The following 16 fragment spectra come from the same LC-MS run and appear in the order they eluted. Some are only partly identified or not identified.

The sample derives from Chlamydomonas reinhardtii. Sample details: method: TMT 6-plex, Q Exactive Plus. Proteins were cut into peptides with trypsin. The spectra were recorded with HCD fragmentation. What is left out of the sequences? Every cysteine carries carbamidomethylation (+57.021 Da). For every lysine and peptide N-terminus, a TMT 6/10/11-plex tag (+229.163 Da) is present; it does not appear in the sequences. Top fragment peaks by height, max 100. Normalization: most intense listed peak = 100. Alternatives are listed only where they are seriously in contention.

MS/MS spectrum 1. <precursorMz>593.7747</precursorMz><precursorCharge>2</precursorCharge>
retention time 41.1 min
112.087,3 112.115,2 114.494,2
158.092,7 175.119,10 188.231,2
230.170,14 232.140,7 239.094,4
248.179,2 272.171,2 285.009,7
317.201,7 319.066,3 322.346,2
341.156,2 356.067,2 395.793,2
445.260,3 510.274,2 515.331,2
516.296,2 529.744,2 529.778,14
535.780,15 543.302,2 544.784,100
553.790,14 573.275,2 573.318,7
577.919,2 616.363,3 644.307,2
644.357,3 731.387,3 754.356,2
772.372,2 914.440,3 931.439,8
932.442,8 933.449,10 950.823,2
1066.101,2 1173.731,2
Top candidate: SQAGASGS[Phospho]GR - 95%
Mods: phosphorylation on S8
Molecular formula: C40[13C]4H77N15[15N]O20P
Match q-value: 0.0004
Peak identities:
175.119  y1
232.140  y2
317.201  b1
445.260  b2
516.296  b3
573.318  b4
644.357  b5
731.387  b6
158.092  y1-NH3
573.275  y7-H3PO4
644.307  y8-H3PO4
772.372  y9-H3PO4
616.363  a5
544.784  parent-H3PO4^2
112.087  Imm-R-NH3
230.170  tag ion

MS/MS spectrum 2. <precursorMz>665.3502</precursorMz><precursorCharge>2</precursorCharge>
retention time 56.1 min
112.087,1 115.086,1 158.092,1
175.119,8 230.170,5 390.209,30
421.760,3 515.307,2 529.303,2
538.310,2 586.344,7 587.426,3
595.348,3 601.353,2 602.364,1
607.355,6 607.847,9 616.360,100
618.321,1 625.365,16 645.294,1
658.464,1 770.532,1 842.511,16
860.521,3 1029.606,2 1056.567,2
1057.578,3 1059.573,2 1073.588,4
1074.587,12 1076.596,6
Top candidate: KAS[Phospho]DSGAR - 98%
Mods: phosphorylation on S3
Molecular formula: C46[13C]8H95N14[15N]2O20P
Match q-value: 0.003
Peak identities:
175.119  y1
390.209  y4
587.426  b1
658.464  b2
158.092  y1-NH3
645.294  y7-H3PO4
842.511  b4-H3PO4
421.760  b4-H3PO4^2
529.303  b7-H3PO4^2
616.360  parent-H3PO4^2
112.087  Imm-R-NH3
230.170  tag ion

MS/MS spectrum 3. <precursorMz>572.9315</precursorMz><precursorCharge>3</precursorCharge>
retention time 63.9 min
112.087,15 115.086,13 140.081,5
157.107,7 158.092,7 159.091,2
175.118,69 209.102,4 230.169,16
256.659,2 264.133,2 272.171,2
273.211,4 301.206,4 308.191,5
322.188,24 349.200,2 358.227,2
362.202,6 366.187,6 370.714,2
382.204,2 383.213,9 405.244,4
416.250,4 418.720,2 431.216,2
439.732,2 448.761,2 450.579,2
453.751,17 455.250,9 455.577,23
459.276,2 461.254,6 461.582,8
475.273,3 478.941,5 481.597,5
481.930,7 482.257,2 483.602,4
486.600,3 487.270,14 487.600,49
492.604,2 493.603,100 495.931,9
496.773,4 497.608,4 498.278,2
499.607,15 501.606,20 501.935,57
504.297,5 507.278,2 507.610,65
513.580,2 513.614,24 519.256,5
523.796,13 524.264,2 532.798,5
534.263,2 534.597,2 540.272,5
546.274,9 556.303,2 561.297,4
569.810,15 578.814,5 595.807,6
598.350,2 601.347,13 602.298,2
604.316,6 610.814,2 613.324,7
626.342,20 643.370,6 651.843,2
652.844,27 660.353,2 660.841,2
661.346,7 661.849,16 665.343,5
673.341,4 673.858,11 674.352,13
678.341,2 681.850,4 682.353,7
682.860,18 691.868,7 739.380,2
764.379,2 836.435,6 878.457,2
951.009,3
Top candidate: AGERPPS[Phospho]AS[Phospho]GSRR - 60%; or AGERPPS[Phospho]ASGS[Phospho]RR - 20%; or AGERPPSAS[Phospho]GS[Phospho]RR - 15%
Peak identities (first sequence):
175.118  y1
475.273  y4
301.206  b1
358.227  b2
487.270  b3
643.370  b4
322.188  b4^2
370.714  b5^2
157.107  y1-H2O
158.092  y1-NH3
626.342  b4-NH3
362.202  b5-NH3^2
453.751  b7-H3PO4^2
273.211  a1
459.276  a3
540.272  parent-H3PO4^3
112.087  Imm-R-NH3
230.169  tag ion

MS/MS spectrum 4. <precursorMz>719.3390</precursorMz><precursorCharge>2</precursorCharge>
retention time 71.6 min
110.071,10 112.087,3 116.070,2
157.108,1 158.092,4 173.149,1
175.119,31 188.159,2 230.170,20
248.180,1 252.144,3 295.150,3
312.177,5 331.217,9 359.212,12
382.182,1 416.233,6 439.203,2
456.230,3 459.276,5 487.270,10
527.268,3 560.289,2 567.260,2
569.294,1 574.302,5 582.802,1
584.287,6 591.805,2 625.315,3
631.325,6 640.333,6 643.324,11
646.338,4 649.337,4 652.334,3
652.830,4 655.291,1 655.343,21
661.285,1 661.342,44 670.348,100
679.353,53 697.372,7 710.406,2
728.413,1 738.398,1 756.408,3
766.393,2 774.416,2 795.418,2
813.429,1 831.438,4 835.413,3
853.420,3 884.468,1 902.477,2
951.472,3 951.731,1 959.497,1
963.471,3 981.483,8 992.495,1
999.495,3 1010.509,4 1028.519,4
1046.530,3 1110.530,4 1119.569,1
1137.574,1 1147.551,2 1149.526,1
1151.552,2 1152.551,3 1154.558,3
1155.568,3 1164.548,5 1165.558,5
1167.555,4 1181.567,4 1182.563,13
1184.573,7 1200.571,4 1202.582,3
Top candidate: EGASS[Phospho]IGAGSHR - 98%
Mods: phosphorylation on S5
Molecular formula: C52[13C]4H94N18[15N]O23P
Peak identities:
175.119  y1
312.177  y2
456.230  y4
527.268  y5
584.287  y6
697.372  y7
359.212  b1
416.233  b2
487.270  b3
574.302  b4
157.108  y1-H2O
158.092  y1-NH3
295.150  y2-NH3
382.182  y3-NH3
439.203  y4-NH3
567.260  y6-NH3
766.393  y8-H3PO4
853.420  y9-H3PO4
981.483  y11-H3PO4
643.324  b5-H3PO4
756.408  b6-H3PO4
813.429  b7-H3PO4
884.468  b8-H3PO4
1028.519  b10-H3PO4
331.217  a1
459.276  a3
670.348  parent-H3PO4^2
110.071  Imm-H
112.087  Imm-R-NH3
230.170  tag ion

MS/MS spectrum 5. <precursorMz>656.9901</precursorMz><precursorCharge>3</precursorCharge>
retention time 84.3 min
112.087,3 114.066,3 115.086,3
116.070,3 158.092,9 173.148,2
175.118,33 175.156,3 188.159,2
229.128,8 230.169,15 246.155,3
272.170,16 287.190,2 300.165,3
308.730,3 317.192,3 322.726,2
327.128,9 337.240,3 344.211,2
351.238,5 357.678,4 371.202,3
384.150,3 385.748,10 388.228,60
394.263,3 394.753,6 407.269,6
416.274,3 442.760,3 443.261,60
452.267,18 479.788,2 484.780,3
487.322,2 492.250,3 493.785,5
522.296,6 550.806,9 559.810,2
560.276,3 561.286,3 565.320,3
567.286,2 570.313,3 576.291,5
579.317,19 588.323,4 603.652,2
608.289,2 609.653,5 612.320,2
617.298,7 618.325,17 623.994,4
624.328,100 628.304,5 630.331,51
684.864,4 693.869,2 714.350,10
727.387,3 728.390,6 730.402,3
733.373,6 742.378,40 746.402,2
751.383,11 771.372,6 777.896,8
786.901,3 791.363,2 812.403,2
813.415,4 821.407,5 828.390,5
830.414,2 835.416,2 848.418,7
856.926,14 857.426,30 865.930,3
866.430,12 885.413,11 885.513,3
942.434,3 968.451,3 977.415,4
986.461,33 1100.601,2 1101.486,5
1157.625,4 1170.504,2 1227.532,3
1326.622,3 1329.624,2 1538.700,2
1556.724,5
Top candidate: GKGS[Phospho]DTGGGPGGDAAAR - 99%
Mods: phosphorylation on S4
Molecular formula: C71[13C]8H132N23[15N]2O31P
Peak identities:
175.118  y1
246.155  y2
317.192  y3
388.228  y4
560.276  y6
617.298  y7
714.350  y8
357.678  y8^2
771.372  y9
828.390  y10
885.413  y11
986.461  y12
1101.486  y13
287.190  b1
322.726  b2^2
351.238  b3^2
492.250  b5^2
628.304  b9^2
791.363  b13^2
158.092  y1-NH3
229.128  y2-NH3
300.165  y3-NH3
371.202  y4-NH3
968.451  y12-H2O
1170.504  y14-H3PO4
1227.532  y15-H3PO4
385.748  b4-H3PO4^2
885.513  b5-H3PO4
443.261  b5-H3PO4^2
493.785  b6-H3PO4^2
522.296  b7-H3PO4^2
1100.601  b8-H3PO4
550.806  b8-H3PO4^2
1157.625  b9-H3PO4
579.317  b9-H3PO4^2
684.864  b12-H3PO4^2
742.378  b13-H3PO4^2
777.896  b14-H3PO4^2
813.415  b15-H3PO4^2
624.328  parent-H3PO4^3
327.128  internal PGGD
112.087  Imm-R-NH3
230.169  tag ion

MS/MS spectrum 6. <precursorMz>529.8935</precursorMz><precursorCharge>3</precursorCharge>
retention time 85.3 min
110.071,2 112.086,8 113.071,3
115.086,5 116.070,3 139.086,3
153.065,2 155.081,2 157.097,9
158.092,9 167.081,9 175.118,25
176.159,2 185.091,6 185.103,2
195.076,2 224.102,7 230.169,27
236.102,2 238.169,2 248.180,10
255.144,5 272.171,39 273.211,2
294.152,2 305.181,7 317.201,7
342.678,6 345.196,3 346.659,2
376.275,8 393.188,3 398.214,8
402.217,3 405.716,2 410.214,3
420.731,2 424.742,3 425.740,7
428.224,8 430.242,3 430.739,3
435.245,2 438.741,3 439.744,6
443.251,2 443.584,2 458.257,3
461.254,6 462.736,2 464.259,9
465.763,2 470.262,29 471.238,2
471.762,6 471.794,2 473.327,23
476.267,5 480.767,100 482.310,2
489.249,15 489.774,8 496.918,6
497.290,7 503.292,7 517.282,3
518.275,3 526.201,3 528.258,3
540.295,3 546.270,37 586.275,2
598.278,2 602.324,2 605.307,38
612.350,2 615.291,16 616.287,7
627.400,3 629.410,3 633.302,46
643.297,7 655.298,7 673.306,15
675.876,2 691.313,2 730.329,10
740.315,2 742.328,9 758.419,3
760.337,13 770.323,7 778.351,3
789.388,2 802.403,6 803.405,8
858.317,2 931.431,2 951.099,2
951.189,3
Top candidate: DGSGSPSGGMSS[Phospho]PR - 90%; or DGSGSPSGGMS[Phospho]SPR - 10%
Mods: phosphorylation on S12
Molecular formula: C56[13C]4H100N18[15N]O27PS
Peak identities (first sequence):
175.118  y1
272.171  y2
526.201  y4
858.317  y8
345.196  b1
402.217  b2
489.249  b3
546.270  b4
633.302  b5
931.431  b9
158.092  y1-NH3
255.144  y2-NH3
428.224  y4-H3PO4
616.287  y6-H3PO4
673.306  y7-H3PO4
760.337  y8-H3PO4
471.238  b3-H2O
528.258  b4-H2O
615.291  b5-H2O
317.201  a1
461.254  a3
518.275  a4
605.307  a5
112.086  Imm-R-NH3
230.169  tag ion

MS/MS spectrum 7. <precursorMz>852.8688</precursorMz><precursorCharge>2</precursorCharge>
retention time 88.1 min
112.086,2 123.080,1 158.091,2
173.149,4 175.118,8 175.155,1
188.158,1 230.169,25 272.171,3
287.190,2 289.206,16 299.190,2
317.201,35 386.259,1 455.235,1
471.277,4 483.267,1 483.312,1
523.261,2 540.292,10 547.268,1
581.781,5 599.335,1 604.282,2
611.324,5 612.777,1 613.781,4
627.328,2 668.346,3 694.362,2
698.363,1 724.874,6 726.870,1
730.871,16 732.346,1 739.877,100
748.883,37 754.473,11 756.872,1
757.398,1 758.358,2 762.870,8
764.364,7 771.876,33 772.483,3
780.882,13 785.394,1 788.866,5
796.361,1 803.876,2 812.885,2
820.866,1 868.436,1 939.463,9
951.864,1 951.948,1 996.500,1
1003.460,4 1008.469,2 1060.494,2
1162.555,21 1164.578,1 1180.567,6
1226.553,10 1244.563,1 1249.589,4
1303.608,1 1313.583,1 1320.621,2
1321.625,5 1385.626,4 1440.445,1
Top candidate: SPGS[Phospho]SASM[Oxidation]AGPAGM[Oxidation]R - 65%; or SPGSS[Phospho]ASM[Oxidation]AGPAGM[Oxidation]R - 25%; or SPGSSAS[Phospho]M[Oxidation]AGPAGM[Oxidation]R - 10%
Peak identities (first sequence):
175.118  y1
547.268  y5
604.282  y6
317.201  b1
471.277  b3
158.091  y1-NH3
483.267  y5-CH4SO
611.324  y7-CH4SO
758.358  y8-CH4SO
540.292  b4-H3PO4
627.328  b5-H3PO4
698.363  b6-H3PO4
785.394  b7-H3PO4
1003.460  b9-H3PO4
1060.494  b10-H3PO4
289.206  a1
386.259  a2
803.876  parent-H3PO4^2
820.866  parent-CH4SO^2
112.086  Imm-R-NH3
230.169  tag ion

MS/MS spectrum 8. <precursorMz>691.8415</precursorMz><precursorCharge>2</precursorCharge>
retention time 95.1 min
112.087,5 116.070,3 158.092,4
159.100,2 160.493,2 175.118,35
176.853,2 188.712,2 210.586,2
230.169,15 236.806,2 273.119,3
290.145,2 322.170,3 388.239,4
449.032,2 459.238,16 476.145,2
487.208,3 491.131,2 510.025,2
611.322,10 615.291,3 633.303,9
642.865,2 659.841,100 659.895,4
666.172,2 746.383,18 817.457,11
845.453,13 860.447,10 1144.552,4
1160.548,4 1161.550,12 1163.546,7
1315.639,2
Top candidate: GGDSSLVM[Oxidation]TDR - 99%
Mods: oxidation on M8
Molecular formula: C52[13C]4H96N15[15N]O22S
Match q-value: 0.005
Peak identities:
175.118  y1
290.145  y2
459.238  b3
633.303  b5
746.383  b6
845.453  b7
158.092  y1-NH3
273.119  y2-NH3
860.447  y8-CH4SO
615.291  b5-H2O
817.457  a7
659.841  parent-CH4SO^2
112.087  Imm-R-NH3
230.169  tag ion

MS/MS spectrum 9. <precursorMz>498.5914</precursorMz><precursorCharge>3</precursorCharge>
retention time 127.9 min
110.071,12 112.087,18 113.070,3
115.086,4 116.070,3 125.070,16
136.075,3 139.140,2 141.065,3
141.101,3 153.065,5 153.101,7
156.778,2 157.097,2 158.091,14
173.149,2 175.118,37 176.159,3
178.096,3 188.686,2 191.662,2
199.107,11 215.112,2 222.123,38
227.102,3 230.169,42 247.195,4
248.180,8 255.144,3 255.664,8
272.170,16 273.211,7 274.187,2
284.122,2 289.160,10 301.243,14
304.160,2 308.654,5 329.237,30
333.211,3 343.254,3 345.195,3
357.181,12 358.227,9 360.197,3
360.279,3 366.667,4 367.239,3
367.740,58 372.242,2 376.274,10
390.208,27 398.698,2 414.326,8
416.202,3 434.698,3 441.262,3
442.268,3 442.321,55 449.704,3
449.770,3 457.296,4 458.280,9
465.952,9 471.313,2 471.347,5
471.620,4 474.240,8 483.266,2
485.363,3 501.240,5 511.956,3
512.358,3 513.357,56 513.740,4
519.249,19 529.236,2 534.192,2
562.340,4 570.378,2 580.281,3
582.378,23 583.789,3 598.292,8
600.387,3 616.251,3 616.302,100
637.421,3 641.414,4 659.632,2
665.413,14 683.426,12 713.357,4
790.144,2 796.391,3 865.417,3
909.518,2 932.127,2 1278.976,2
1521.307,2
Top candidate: VLAST[Phospho]PPEGSAR - 99%
Mods: phosphorylation on T5
Molecular formula: C58[13C]4H106N16[15N]O23P
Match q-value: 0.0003
Peak identities:
175.118  y1
390.208  y4
519.249  y5
616.302  y6
308.654  y6^2
713.357  y7
357.181  y7^2
329.237  b1
442.321  b2
513.357  b3
600.387  b4
158.091  y1-NH3
501.240  y5-H2O
598.292  y6-H2O
796.391  y8-H3PO4
398.698  y8-H3PO4^2
582.378  b4-H2O
683.426  b5-H3PO4
301.243  a1
414.326  a2
485.363  a3
199.107  internal PE-CO
227.102  internal PE
284.122  internal PEG
112.087  Imm-R-NH3
230.169  tag ion

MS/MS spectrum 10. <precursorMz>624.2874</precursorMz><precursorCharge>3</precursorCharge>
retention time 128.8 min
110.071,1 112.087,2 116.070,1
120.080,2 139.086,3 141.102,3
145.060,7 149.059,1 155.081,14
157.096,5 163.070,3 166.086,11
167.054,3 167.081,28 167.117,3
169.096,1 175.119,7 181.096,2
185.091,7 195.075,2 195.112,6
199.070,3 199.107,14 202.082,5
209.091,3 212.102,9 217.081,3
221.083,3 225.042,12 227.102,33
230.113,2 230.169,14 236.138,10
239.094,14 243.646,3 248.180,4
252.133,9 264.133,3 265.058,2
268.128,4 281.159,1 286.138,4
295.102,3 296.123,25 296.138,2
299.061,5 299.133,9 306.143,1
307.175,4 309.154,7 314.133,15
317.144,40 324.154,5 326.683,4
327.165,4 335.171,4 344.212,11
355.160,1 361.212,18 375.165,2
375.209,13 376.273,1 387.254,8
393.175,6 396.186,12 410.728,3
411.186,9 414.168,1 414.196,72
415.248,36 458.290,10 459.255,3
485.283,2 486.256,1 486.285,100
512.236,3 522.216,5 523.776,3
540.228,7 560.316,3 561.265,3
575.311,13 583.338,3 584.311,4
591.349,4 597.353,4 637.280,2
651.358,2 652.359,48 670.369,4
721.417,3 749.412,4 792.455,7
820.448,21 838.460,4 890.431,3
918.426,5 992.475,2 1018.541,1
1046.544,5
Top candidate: NAAPS[Phospho]PAPEPSEPPGGS - 99%
Mods: phosphorylation on S5
Molecular formula: C74[13C]4H121N19[15N]O31P
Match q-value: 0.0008
Peak identities:
163.070  y2
317.144  y4
414.196  y5
344.212  b1
415.248  b2
486.285  b3
583.338  b4
918.426  b7
145.060  y2-H2O
202.082  y3-H2O
299.133  y4-H2O
396.186  y5-H2O
652.359  b5-H3PO4
749.412  b6-H3PO4
820.448  b7-H3PO4
1046.544  b9-H3PO4
387.254  a2
458.290  a3
890.431  a7
141.102  internal AP-CO
155.081  internal PG
157.096  internal PS-CO
167.081  internal PS-H2O
167.117  internal PP-CO
169.096  internal AP
185.091  internal PS
195.112  internal PP
199.070  internal SE-H2O
199.107  internal PE-CO
209.091  internal PE-H2O
212.102  internal PGG
217.081  internal SE
227.102  internal PE
252.133  internal PPG
265.058  internal PS[Phospho]
296.123  internal EPS-H2O
306.143  internal PEP-H2O
309.154  internal PPGG
314.133  internal EPS
324.154  internal PEP
411.186  internal PEPS
540.228  internal PEPSE
637.280  internal PEPSEP
230.169  tag ion

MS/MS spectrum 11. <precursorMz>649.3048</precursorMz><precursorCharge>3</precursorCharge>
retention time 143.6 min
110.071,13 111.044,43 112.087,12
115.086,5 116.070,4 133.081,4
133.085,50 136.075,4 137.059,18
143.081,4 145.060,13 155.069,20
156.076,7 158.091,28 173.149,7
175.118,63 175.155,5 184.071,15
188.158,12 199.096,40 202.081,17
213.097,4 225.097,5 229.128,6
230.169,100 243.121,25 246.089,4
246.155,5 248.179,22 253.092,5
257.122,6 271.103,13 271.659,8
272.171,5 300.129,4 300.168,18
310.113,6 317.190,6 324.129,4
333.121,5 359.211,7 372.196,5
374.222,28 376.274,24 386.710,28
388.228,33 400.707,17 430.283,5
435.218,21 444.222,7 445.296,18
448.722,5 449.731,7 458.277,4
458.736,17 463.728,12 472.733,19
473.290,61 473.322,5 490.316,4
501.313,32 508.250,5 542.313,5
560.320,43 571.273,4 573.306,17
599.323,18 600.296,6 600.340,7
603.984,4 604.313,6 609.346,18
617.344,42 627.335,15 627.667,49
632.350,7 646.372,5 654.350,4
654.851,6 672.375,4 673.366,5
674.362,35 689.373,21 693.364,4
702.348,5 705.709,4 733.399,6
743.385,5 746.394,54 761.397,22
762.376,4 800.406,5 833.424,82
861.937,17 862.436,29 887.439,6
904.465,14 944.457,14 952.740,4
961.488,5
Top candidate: SGVSGGS[Phospho]GSGASGGMLAAAR - 75%; or SGVSGGSGS[Phospho]GASGGMLAAAR - 25%
Peak identities (first sequence):
175.118  y1
246.155  y2
317.190  y3
388.228  y4
501.313  y5
632.350  y6
689.373  y7
746.394  y8
833.424  y9
904.465  y10
961.488  y11
374.222  b2
473.290  b3
560.320  b4
617.344  b5
674.362  b6
158.091  y1-NH3
229.128  y2-NH3
300.168  y3-NH3
444.222  y10-NH3^2
472.733  y11-NH3^2
542.313  b4-H2O
743.385  b7-H3PO4
800.406  b8-H3PO4
887.439  b9-H3PO4
944.457  b10-H3PO4
445.296  a3
646.372  a6
115.086  internal AA-CO
143.081  internal AA
145.060  internal SG
184.071  internal SGG-H2O
202.081  internal SGG
246.089  internal GGM
333.121  internal SGGM
112.087  Imm-R-NH3
230.169  tag ion

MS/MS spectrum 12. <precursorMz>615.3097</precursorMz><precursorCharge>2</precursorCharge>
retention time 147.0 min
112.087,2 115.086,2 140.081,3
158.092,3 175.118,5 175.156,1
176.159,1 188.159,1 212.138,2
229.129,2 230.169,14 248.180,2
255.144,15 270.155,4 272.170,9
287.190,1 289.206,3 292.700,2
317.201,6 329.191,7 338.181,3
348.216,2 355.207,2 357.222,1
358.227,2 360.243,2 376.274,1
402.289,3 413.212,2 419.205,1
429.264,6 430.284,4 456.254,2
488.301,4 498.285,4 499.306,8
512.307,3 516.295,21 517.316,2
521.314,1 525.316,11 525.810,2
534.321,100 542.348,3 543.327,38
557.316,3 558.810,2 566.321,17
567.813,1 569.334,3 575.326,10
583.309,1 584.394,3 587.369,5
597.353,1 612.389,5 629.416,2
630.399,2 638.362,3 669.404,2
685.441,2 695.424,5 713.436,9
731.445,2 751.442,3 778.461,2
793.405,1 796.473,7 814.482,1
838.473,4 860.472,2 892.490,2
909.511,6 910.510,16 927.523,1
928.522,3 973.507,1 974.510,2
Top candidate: SLSLT[Phospho]M[Oxidation]PR - 85%; or SLS[Phospho]LTM[Oxidation]PR - 15%
Mods: phosphorylation on T5 and oxidation on M6
Molecular formula: C46[13C]4H90N12[15N]O18PS
Peak identities (first sequence):
175.118  y1
272.170  y2
419.205  y3
317.201  b1
430.284  b2
517.316  b3
630.399  b4
158.092  y1-NH3
255.144  y2-NH3
355.207  y3-CH4SO
499.306  b3-H2O
612.389  b4-H2O
713.436  b5-H3PO4
793.405  b5-H2O
860.472  b6-H3PO4
289.206  a1
402.289  a2
566.321  parent-H3PO4^2
583.309  parent-CH4SO^2
112.087  Imm-R-NH3
230.169  tag ion

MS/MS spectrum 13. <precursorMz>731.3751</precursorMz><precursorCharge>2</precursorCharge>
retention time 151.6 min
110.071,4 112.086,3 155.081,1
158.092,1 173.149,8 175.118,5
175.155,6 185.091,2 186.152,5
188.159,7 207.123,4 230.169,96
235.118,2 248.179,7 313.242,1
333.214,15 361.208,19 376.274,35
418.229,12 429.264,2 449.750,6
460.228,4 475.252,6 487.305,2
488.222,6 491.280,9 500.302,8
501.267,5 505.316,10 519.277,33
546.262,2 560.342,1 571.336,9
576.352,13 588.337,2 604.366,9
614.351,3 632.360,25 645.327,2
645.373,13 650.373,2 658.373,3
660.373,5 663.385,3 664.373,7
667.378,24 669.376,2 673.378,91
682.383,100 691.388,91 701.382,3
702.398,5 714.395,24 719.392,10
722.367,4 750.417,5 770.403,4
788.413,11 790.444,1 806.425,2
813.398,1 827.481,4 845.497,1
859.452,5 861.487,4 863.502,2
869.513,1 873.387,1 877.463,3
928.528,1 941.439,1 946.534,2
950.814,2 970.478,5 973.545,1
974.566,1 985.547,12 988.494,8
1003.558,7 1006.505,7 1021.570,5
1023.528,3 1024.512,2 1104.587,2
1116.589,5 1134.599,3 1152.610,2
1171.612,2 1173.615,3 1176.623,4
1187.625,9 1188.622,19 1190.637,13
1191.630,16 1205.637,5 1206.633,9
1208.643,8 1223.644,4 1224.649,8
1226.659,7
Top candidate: MGTLSS[Phospho]AEK - 95%
Mods: phosphorylation on S6
Molecular formula: C53[13C]8H107N12[15N]2O22PS
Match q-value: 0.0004
Peak identities:
376.274  y1
505.316  y2
576.352  y3
361.208  b1
418.229  b2
519.277  b3
632.360  b4
719.392  b5
487.305  y2-H2O
645.373  y4-H3PO4
946.534  y7-H3PO4
1003.558  y8-H3PO4
501.267  b3-H2O
614.351  b4-H2O
701.382  b5-H2O
788.413  b6-H3PO4
859.452  b7-H3PO4
988.494  b8-H3PO4
333.214  a1
491.280  a3
604.366  a4
682.383  parent-H3PO4^2
722.367  parent-H2O^2
230.169  tag ion

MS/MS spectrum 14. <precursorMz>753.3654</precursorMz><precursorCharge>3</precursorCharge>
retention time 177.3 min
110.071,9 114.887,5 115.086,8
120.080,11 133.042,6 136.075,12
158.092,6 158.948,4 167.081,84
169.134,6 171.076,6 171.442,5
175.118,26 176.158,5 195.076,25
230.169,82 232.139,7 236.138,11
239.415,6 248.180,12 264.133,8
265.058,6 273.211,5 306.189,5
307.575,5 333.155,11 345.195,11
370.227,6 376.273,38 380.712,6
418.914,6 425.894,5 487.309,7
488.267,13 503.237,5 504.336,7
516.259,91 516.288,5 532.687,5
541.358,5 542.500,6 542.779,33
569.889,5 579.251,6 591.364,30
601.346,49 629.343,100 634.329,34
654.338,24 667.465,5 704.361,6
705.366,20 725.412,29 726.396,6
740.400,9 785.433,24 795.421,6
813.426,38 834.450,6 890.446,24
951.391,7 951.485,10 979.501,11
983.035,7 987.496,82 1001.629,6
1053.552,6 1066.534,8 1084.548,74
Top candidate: DGNLPSPS[Phospho]PPPGQAPSAFGR - 98%
Mods: phosphorylation on S8
Molecular formula: C93[13C]4H150N26[15N]O33P
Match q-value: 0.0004
Peak identities:
175.118  y1
232.139  y2
634.329  y6
705.366  y7
890.446  y9
987.496  y10
1084.548  y11
542.779  y11^2
345.195  b1
516.259  b3
629.343  b4
726.396  b5
813.426  b6
158.092  y1-NH3
1066.534  y11-H2O
795.421  b6-H2O
979.501  b8-H3PO4
488.267  a3
601.346  a4
785.433  a6
265.058  internal PS[Phospho]
120.080  Imm-F
230.169  tag ion

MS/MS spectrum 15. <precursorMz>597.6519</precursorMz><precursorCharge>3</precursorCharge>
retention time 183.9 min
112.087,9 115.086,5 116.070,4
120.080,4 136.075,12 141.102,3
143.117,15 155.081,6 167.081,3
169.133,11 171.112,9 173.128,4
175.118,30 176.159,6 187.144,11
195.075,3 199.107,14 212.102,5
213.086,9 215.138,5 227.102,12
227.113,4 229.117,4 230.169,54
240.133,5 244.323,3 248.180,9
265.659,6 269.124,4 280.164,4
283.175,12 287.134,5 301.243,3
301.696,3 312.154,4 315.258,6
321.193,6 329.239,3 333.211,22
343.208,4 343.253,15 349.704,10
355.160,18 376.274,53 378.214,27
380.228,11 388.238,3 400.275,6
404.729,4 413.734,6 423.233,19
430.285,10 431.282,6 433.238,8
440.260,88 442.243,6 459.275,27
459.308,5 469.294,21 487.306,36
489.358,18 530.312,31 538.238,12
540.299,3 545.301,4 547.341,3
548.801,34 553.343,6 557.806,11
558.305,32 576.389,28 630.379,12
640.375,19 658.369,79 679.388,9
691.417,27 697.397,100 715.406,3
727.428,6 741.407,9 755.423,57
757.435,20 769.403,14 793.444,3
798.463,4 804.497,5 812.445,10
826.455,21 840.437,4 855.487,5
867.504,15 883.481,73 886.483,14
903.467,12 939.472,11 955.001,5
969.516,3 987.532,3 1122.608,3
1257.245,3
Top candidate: LGSPGGGAGIGSIPVS[Phospho]R - 99%
Mods: phosphorylation on S16
Molecular formula: C71[13C]4H129N21[15N]O26P
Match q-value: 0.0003
Peak identities:
175.118  y1
538.238  y4
343.253  b1
400.275  b2
487.306  b3
755.423  b7
826.455  b8
883.481  b9
343.208  y3-H3PO4
440.260  y4-H3PO4
553.343  y5-H3PO4
640.375  y6-H3PO4
697.397  y7-H3PO4
867.504  y9-H3PO4
469.294  b3-H2O
1122.608  b12-H2O
315.258  a1
459.308  a3
727.428  a7
798.463  a8
855.487  a9
212.102  internal PGG
269.124  internal PGGG
112.087  Imm-R-NH3
230.169  tag ion

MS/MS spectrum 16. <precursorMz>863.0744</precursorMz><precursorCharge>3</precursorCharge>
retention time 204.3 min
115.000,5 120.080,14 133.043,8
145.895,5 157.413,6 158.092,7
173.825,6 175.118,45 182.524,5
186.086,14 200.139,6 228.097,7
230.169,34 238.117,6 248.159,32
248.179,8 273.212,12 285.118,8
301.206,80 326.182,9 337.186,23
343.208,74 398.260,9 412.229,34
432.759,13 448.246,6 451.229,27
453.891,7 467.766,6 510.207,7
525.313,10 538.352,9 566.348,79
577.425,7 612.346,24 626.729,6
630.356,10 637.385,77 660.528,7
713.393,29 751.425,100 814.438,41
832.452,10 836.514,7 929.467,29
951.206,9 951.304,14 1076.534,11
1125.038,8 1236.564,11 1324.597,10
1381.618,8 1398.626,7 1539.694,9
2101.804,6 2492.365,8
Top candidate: APPAANLSGTGSCFDTTSLS[Phospho]PAR - 99%
Mods: phosphorylation on S20
Molecular formula: C103[13C]4H173N29[15N]O40PS
Peak identities:
175.118  y1
343.208  y3
510.207  y4
301.206  b1
398.260  b2
566.348  b4
637.385  b5
751.425  b6
158.092  y1-NH3
326.182  y3-NH3
412.229  y4-H3PO4
525.313  y5-H3PO4
612.346  y6-H3PO4
713.393  y7-H3PO4
814.438  y8-H3PO4
929.467  y9-H3PO4
1076.534  y10-H3PO4
1236.564  y11-H3PO4
273.212  a1
538.352  a4
186.086  internal AN
337.186  internal PPAA
451.229  internal PPAAN
120.080  Imm-F
133.043  Imm-C(cam)
230.169  tag ion